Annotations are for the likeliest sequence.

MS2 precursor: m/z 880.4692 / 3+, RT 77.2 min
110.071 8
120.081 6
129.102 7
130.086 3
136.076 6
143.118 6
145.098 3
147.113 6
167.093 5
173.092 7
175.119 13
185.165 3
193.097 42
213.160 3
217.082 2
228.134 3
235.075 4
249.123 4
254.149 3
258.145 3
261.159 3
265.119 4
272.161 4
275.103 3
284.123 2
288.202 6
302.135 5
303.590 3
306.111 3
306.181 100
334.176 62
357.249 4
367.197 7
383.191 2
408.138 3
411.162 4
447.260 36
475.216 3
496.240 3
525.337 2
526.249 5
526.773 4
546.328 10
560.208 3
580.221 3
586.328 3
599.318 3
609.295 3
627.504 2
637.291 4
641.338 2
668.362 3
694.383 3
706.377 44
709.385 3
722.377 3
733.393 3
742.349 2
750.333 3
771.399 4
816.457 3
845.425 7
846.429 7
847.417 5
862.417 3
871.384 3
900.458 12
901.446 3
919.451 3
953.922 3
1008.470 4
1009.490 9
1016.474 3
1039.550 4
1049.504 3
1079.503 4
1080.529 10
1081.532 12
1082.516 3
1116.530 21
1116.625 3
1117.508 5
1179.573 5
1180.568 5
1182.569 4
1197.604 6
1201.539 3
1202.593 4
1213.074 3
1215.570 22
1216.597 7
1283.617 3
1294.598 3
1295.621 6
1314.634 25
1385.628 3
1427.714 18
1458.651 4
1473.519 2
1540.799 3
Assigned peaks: 110.071 -> immonium H, 129.102 -> y1-H2O, 130.086 -> y1-NH3, 136.076 -> immonium Y, 147.113 -> y1, 367.197 -> y3, 496.240 -> y4, 706.377 -> y6, 900.458 -> y8, 1081.532 -> b9-H2O, 1082.516 -> b9-NH3, 1116.530 -> y10
Peptide: (ac)-GSHLKENKYLIVVTDGHPLEGYK (very likely, 90%)
Modified residues: acetylation on the N-terminus | Elemental formula: C120H187N31O36 | Share of listed intensity explained: 18% | Bond coverage: 6 of 22 | Taxon: Homo sapiens | Residues the ladder does not order: G1-V13, T14-D15, G16-H17, P18-L19, G21-Y22

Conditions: The sample material stems from Homo sapiens. Recorded for this sample: clinical group: histologically normal; time: fetal; material: placenta; extract: basic reversed-phase peptide fractionation; method: basic reversed-phase fractionation, LTQ Orbitrap Elite; fraction: 14. The fragmentation method was HCD.